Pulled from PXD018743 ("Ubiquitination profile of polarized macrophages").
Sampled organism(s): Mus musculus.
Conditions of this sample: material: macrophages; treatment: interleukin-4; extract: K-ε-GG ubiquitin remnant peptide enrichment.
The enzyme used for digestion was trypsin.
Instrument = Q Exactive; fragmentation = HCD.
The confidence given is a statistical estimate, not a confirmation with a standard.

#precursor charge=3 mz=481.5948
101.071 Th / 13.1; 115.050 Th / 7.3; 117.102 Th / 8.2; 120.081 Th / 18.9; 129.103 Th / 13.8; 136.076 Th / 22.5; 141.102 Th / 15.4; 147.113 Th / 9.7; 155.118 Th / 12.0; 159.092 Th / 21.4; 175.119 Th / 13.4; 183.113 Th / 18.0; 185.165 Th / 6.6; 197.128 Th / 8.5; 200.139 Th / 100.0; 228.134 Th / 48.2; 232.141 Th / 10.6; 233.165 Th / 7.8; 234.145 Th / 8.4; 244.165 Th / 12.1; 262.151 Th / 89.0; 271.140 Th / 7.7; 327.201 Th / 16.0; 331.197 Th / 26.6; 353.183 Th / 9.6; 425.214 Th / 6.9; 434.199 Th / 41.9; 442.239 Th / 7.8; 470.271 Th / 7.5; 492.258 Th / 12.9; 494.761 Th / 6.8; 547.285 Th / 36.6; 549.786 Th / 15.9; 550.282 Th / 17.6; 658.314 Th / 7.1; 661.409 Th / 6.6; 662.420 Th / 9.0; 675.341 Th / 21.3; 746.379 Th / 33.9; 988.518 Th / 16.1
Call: NLVQK[GG]AQLGDSR
Conf.: very strong, 99%
Also possible: none found
Modified residues: a diglycine remnant of ubiquitin on K5
Formula: C59H103N21O21
Intensity explained: 64%
Cleavages seen: 9 of 11
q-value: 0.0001
Observed mass: 1441.763 Da
Stretches of unproven order: N1-L2, G9-D10
Fragment annotation: y1 +R at 175.119 | y2 +S at 262.151 | y4 +GD at 434.199 | y5 +L at 547.285 | y6 +Q at 675.341 | y7 +A at 746.379 | y8 +K[GG] at 988.518 | y8++ at 494.761 | b2 +NL at 228.134 | b3 +V at 327.201 | y6-NH3 at 658.314 | y9-H2O++ at 549.786 | y9-NH3++ at 550.282 | a2 at 200.139 | internal QK[GG]A at 442.239 | internal VQK[GG] at 470.271 | imm. Q at 101.071